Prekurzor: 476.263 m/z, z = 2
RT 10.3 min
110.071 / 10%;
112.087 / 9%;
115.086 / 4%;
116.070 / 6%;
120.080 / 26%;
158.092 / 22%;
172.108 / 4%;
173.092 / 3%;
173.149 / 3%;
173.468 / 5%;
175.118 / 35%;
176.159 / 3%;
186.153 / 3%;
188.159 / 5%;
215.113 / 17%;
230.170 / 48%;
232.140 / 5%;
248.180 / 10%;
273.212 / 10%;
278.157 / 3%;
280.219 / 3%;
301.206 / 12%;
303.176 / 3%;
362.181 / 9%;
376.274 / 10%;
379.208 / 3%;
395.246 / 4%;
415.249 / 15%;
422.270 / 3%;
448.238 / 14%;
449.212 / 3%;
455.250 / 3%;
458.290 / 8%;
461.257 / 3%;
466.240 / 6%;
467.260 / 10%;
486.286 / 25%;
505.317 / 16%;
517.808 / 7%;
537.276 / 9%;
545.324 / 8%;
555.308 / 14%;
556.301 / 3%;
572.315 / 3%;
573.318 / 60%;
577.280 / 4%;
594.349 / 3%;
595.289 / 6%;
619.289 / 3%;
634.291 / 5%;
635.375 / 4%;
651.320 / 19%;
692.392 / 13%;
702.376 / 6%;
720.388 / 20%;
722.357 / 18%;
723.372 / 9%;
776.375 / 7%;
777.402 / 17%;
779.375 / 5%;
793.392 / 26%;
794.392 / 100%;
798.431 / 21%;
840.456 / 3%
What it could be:
#1 (tmt)-ANASFGR, probability 0.99
Monoisotopic mass: 950.5137 Da
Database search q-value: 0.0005
Protein match: Mitochondrial carrier protein (CTHT_0007260, G0RYM9)
Residues: 66-72
Taxon: Chaetomium thermophilum
Peak labels:
573.318: b4
230.170: whole tag
175.118: y1
120.080: imm(F)
486.286: b3
158.092: y1-NH3
720.388: b5
651.320: y6
215.113: y2-NH3
777.402: b6
415.249: b2
555.308: b4-H2O
692.392: a5
301.206: b1
467.260: parent-H2O++
273.212: a1
112.087: imm(R-NH3)
362.181: y3-NH3
537.276: y5
545.324: a4
458.290: a3
466.240: y4
702.376: b5-H2O
634.291: y6-NH3
232.140: y2
379.208: y3
449.212: y4-NH3

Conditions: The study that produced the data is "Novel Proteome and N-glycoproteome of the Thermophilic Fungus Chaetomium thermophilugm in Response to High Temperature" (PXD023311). The material is from Thermochaetoides thermophila. Sample conditions: strain: CGMCC 3.17990; material: mycelium; medium: CCM medium; time: 3 days growth; temperature: 30, 50 and 55 °C mixed in one TMT set; fraction: 16. Cleaved with trypsin. Spectra were recorded on Q Exactive Plus using HCD fragmentation.